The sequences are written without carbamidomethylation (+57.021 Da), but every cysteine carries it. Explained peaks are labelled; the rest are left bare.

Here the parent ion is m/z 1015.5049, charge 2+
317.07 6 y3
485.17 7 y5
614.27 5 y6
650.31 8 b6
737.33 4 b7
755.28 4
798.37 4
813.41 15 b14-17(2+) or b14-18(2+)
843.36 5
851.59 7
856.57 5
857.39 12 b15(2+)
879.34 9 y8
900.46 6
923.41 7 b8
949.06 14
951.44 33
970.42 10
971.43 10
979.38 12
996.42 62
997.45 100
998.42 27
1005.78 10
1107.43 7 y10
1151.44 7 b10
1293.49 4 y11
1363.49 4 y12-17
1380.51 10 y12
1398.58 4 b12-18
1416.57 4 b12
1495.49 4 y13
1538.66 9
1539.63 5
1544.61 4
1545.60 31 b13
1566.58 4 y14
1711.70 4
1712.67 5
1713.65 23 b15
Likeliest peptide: VVEK[+8.0142]ADSWVEK[+8.0142]EEPAPSN [99%]
Modified residues: a heavy SILAC label on K4 and a heavy SILAC label on K11; Elemental formula: C76[13C]12H136N18[15N]4O32; Precursor error: -1.1 ppm; Intensity explained: 34%; Bond coverage: 9 of 17; Protein match: Cell cycle and apoptosis regulator protein 2 (CCAR2, Q8N163); Taxon: Homo sapiens; Neutral mass: 2028.995 Da; Residues whose order the peaks leave open: V1-K4, V9-E10, K11-E12, P14-A15, P16-N18

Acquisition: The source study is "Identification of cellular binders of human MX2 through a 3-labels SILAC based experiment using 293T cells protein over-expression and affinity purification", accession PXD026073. The material is from Homo sapiens. Experimental condition: strain: 293T; material: cell lysate; extract: streptavidin affinity purification. The proteins had been digested by trypsin. The instrument was LTQ Orbitrap Velos. Fragment m/z values are accurate only to about 0.5.